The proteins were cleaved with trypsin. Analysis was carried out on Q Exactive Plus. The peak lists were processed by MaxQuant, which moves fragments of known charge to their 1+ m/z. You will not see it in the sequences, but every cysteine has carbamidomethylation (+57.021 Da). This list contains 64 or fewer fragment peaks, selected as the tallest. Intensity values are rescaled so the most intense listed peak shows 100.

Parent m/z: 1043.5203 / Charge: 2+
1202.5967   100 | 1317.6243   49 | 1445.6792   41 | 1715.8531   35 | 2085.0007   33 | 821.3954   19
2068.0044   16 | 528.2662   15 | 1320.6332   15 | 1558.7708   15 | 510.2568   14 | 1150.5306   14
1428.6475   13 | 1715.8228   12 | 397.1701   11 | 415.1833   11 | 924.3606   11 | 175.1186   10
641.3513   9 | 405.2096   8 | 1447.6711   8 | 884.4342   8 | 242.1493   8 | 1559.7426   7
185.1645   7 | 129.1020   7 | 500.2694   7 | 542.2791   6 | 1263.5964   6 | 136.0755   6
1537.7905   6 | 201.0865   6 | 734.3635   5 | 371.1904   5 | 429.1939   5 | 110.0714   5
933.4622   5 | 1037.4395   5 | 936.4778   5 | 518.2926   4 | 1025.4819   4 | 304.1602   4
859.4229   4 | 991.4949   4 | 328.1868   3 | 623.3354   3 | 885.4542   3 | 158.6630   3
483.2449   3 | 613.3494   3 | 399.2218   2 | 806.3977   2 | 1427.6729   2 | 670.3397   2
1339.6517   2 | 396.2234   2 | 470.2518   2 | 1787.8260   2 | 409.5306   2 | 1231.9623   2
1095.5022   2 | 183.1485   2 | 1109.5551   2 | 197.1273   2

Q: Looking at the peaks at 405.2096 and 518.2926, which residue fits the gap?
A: The gap comes to 113.0830. The residue that fits is leucine or isoleucine (L/I), residue mass 113.0841.

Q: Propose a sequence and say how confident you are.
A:
  EAVDLLQDPNGLSTDITER (prob. 0.99)

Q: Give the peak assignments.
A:
y11: 1202.5967
y12: 1317.6243
y13: 1445.6792
y7: 821.3954
b5: 528.2662
y14: 1558.7708
b5-H2O: 510.2568
y13-NH3: 1428.6475
b4-H2O: 397.1701
b4: 415.1833
y1: 175.1186
b6: 641.3513
y3: 405.2096
b8: 884.4342
int. LQ: 242.1493
a5: 500.2694
b2: 201.0865
y6: 734.3635
y4: 518.2926
y2: 304.1602
y9: 991.4949
int. VDL: 328.1868
b6-H2O: 623.3354
int. AVDL: 399.2218
y13-H2O: 1427.6729

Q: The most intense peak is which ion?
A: That peak, m/z 1202.5967, is y11: the last 11 residues (PNGLSTDITER), charge 1+.

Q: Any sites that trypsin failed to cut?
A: No missed sites.

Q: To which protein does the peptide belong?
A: Leucine-rich repeat and calponin homology domain-containing protein 1 (LRCH1, Q9Y2L9), residues 457 to 475.

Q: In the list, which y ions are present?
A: y1, y2, y3, y4, y6, y7, y9, y11, y12, y13 and y14.